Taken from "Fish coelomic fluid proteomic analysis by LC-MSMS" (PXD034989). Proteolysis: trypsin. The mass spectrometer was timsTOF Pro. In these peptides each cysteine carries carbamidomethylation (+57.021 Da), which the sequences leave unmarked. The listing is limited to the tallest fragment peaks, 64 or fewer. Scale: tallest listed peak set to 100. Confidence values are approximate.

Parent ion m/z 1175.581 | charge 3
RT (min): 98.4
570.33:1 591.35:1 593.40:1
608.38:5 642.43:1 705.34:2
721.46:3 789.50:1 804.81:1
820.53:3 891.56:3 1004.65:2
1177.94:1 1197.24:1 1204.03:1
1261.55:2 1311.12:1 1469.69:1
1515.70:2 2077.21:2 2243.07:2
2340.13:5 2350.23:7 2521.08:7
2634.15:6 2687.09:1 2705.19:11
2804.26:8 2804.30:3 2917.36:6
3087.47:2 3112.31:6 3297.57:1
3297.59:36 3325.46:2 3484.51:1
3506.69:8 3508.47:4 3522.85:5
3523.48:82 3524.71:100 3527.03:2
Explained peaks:
* 591.35 = b6-NH3
* 593.40 = internal-PLGLLV
* 608.38 = b6
* 705.34 = y6
* 721.46 = b7
* 820.53 = b8
* 891.56 = b9
* 1004.65 = b10
* 1515.70 = y29^2
* 2521.08 = y24
* 2634.15 = y25
* 2705.19 = y26
* 2804.26 = y27
* 2917.36 = y28
* 3087.47 = y30
* 3297.59 = y32
* 3524.71 = p
Top candidate: LNPLGLLVALDDGGSAHGSLFWDDGEGIDTVENK [0.90]
Calculated monoisotopic mass: 3523.7107 Da
Matched intensity: 58%
Backbone bonds with an ion: 9 of 33
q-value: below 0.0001
Precursor neutral mass: 3523.721 Da
Order not shown by the fragments: L1-N2, P3-L4, D11-I28, D29-K34